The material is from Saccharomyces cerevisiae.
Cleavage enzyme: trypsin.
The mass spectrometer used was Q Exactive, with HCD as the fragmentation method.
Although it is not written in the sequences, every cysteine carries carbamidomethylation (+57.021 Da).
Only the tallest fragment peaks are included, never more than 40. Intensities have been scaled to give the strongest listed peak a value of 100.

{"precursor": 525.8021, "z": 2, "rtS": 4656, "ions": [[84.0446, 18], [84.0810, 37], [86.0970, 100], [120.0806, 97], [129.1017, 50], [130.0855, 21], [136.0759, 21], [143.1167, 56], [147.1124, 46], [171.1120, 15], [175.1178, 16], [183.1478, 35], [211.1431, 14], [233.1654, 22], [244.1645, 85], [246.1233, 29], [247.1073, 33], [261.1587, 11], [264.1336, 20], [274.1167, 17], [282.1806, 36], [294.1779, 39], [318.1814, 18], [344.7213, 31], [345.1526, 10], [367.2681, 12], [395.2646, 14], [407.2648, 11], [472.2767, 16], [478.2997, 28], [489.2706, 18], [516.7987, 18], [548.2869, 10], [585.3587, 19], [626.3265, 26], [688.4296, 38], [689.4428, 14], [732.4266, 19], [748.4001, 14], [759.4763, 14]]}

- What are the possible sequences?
  #1 QYAPIAIFK - 99%

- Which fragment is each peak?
  84.04 immonium Q-NH3 | 84.08 immonium K-NH3 | 86.10 immonium L/I | 120.08 immonium F | 129.10 y1-H2O | 130.09 y1-NH3 | 136.08 immonium Y | 147.11 y1 | 183.15 int PI-CO | 211.14 int PI | 233.17 int IF-CO | 261.16 int IF | 264.13 a2 | 274.12 b2-H2O | 282.18 int API | 294.18 y2 | 344.72 y6²⁺ | 345.15 b3-H2O | 395.26 int PIAI | 407.26 y3 | 478.30 y4 | 516.80 prec-H2O²⁺ | 626.33 b6-H2O | 688.43 y6 | 759.48 y7

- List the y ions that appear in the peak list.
  y1, y2, y3, y4, y6 and y7.

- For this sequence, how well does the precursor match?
  Computed m/z 525.8028, giving -1.3 ppm error.